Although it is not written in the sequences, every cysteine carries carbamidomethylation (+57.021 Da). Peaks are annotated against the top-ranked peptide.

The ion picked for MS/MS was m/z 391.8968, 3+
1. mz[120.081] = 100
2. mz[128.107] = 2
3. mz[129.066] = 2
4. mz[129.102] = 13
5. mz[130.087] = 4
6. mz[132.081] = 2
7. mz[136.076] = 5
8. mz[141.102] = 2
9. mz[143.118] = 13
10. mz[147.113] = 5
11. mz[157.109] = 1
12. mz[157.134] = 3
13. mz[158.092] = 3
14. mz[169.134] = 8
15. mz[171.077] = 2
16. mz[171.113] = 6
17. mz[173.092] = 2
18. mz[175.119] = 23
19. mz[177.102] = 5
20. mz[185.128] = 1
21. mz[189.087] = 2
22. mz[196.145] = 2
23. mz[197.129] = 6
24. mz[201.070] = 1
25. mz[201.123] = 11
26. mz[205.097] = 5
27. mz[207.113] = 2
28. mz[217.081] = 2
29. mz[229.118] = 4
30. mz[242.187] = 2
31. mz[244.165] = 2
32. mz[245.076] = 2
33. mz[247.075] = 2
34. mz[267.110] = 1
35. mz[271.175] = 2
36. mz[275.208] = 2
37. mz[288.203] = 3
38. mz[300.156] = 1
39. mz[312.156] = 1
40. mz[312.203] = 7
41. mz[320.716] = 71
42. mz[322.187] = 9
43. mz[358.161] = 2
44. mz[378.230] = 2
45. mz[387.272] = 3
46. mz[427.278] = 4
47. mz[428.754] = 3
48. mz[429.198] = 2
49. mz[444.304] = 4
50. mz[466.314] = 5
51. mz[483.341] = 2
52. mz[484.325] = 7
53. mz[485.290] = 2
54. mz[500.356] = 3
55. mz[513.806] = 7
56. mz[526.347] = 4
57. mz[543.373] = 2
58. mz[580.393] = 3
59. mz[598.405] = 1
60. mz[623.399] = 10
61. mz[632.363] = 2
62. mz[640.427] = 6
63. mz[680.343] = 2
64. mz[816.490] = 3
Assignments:
imm(F): 120.081
internal-GL-CO: 143.118
y(1)-H2O: 157.109
y(1)-NH3: 158.092
internal-PV-CO: 169.134
internal-GL: 171.113
y(1): 175.119
a(2): 177.102
internal-TD-CO: 189.087
internal-PV: 197.129
b(2): 205.097
internal-TD: 217.081
internal-DPV: 312.156
y(5)-NH3^2: 312.203
y(5)^2: 320.716
y(6)^2: 378.230
y(3)-NH3: 427.278
y(7)^2: 428.754
y(3): 444.304
internal-PVIR: 466.314
y(9)^2: 513.806
y(4)-NH3: 526.347
y(4): 543.373
y(5)-NH3: 623.399
y(5): 640.427
Candidates, best first:
1) FGLTDPVIRR | 0.99
Molecular formula: C53H88N16O14 | Monoisotopic mass: 1172.6666 Da | Share of listed intensity explained: 72% | Bond coverage: 8 of 9 | Protein: Protein translocase subunit SecD (secD, Q73PW4) | Species: Treponema denticola | Observed mass: 1172.669 Da | Order not shown by the fragments: I8-R9

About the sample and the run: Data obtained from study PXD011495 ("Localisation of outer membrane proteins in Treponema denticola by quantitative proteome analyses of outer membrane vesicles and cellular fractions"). The biological material was derived from Treponema denticola ATCC 35405. Conditions of this sample: strain: ATCC 35405. Digestion of the proteins employed trypsin. Measured on Q Exactive (HCD).